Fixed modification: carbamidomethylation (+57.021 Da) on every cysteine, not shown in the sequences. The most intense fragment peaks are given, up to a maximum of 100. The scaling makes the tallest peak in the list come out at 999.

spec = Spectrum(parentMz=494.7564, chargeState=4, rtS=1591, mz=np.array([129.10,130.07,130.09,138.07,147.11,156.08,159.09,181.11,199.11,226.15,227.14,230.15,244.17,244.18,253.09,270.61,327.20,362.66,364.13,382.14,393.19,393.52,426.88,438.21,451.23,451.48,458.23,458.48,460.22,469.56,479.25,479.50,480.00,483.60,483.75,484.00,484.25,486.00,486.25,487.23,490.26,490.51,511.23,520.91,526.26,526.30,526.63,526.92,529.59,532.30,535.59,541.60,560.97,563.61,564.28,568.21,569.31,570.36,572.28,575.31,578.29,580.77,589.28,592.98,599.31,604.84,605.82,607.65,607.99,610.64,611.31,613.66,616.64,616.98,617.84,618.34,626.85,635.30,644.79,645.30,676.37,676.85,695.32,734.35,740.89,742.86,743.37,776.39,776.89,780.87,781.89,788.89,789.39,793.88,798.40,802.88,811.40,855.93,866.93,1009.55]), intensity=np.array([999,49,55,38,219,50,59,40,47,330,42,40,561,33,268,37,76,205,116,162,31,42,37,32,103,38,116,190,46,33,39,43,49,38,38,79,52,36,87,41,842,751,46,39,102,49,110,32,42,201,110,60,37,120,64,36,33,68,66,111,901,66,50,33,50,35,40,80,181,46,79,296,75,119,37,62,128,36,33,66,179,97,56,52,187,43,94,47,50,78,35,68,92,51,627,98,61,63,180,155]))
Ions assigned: 129.10: y1-H2O | 130.09: y1-NH3 | 147.11: y1 | 159.09: imm W | 199.11: int TP | 226.15: y2-H2O | 227.14: y2-NH3 | 230.15: int TK | 244.17: y2 | 253.09: b2 | 327.20: y6-H2O(2+) | 362.66: b5(2+) | 364.13: b3-H2O | 382.14: b3 | 393.19: b9(3+) | 393.52: b9(3+) iso1 | 469.56: b11(3+) | 490.26: precursor-H2O(4+) | 490.51: precursor-NH3(4+) | 511.23: b8(2+) | 532.30: y13(3+) | 535.59: b13(3+) | 568.21: b4 | 570.36: y5 | 575.31: y14(3+) | 578.29: b14(3+) | 580.77: b9-NH3(2+) | 589.28: b9(2+) | 610.64: b15(3+) | 613.66: y15(3+) | 617.84: y11-H2O(2+) | 618.34: y11-NH3(2+) | 626.85: y11(2+) | 644.79: b10-NH3(2+) | 695.32: b11-NH3(2+) | 793.88: b13-H2O(2+) | 802.88: b13(2+) | 866.93: b14(2+)
Candidate sequences: {"HDEWRPAERQTPTKPK": "99%"}
Mods: none
Molecular formula: C86H134N28O26
Mass error: -3.0 ppm
Share of listed intensity explained: 61%
Source protein: Titin isoform X1 (LOC113495447, A0A7E5VNR1)
Species: Trichoplusia ni
Measured neutral mass: 1974.996 Da
Residues whose order the peaks leave open: P6-E8, Q10-T11, P12-T13

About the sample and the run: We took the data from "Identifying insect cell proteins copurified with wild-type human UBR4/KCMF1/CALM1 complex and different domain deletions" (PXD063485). Organism(s): Trichoplusia ni. Experimental condition: strain: High Five cells; material: purified recombinant human UBR4/KCMF1/CALM1 complex with copurified insect proteins; extract: HisTrap affinity and size-exclusion purification. The proteins were cleaved with trypsin. Instrument = Orbitrap Exploris 480; fragmentation = HCD.